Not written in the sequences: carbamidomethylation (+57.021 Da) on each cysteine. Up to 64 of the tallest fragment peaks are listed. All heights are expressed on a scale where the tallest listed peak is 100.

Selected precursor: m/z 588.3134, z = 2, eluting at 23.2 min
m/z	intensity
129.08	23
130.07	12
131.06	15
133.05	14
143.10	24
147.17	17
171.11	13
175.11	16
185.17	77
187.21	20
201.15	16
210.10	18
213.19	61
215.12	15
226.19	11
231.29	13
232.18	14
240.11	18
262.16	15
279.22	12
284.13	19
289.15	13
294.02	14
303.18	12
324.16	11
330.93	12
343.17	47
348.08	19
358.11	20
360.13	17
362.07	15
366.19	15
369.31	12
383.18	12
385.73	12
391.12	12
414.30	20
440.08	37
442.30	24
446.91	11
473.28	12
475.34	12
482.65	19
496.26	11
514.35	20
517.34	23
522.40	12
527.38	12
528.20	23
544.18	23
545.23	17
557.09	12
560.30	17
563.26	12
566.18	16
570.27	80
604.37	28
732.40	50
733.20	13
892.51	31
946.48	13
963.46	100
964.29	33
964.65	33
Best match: VLACQSTLQR [99%]
Modifications: only the fixed ones | Elemental formula: C48H86N16O16S | Theoretical neutral mass: 1174.6128 Da | Matched intensity: 34% | Bonds covered: 7 of 9 | Source protein: Zinc finger protein 936 (Zfp936, Q3ULA8) | Species: Mus musculus | Observed mass: 1174.612 Da | Residues the ladder does not order: V1-L2, T7-L8
Peak identities: {"y1": 175.11, "a2": 185.17, "b2": 213.19, "b3": 284.13, "y2": 303.18, "y7++": 446.91, "y4": 517.34, "y5": 604.37, "y6": 732.40, "y7": 892.51, "y8-NH3": 946.48, "y8": 963.46, "y8 13C": 964.29}

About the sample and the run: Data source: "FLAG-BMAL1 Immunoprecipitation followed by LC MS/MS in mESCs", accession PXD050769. Species: Mus musculus. Digestion of the proteins employed trypsin. Fragmentation by HCD; spectra measured on LTQ Orbitrap. MS2 resolution: low (0.5 m/z tolerance).